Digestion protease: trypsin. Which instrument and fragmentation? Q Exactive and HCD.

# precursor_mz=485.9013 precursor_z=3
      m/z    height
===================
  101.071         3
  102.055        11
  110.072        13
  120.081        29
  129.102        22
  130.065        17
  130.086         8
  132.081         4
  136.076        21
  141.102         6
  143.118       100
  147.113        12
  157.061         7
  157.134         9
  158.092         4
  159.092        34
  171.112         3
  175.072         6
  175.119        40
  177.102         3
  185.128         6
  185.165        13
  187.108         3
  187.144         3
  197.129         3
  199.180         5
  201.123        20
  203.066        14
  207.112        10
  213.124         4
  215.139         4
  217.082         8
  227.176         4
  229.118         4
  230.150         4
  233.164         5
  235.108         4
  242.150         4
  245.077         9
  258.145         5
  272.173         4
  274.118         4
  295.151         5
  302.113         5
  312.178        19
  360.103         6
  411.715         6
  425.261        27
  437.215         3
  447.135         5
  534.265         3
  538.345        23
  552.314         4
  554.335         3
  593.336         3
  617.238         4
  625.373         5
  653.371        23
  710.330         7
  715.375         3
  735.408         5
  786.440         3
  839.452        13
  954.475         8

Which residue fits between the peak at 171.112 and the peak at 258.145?
Gap of 87.033 observed, consistent with residue mass 87.032 for serine (S).

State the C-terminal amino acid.
Residue: arginine (R).

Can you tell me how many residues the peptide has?
Length: 11 residues.

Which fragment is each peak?
175.119 (y1 +R) | 312.178 (y2 +H) | 425.261 (y3 +I) | 538.345 (y4 +I) | 653.371 (y5 +D) | 839.452 (y6 +W) | 954.475 (y7 +D) | 171.112 (b1 +(+57.02)-I) | 258.145 (b2 +S) | 617.238 (b5 +DED) | 158.092 (y1-NH3) | 295.151 (y2-NH3) | 411.715 (y6-NH3++) | 143.118 (a1) | 230.150 (a2) | 175.072 (internal SD-CO) | 199.180 (internal II-CO) | 201.123 (internal DI-CO) | 203.066 (internal SD) | 217.082 (internal DE-CO) | 227.176 (internal II) | 229.118 (internal DI) | 245.077 (internal DE) | 274.118 (internal DW-CO) | 302.113 (internal DW) | 360.103 (internal DED) | 447.135 (internal SDED) | 102.055 (imm. E) | 110.072 (imm. H) | 159.092 (imm. W)

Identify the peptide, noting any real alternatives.
* (+57.02)-ISDEDWDIIHR | 85%
* anything else | 15%

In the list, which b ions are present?
b1, b2 and b5.

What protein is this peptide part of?
Peroxisomal multifunctional enzyme type 2 (HSD17B4, P51659), residues 111 to 121.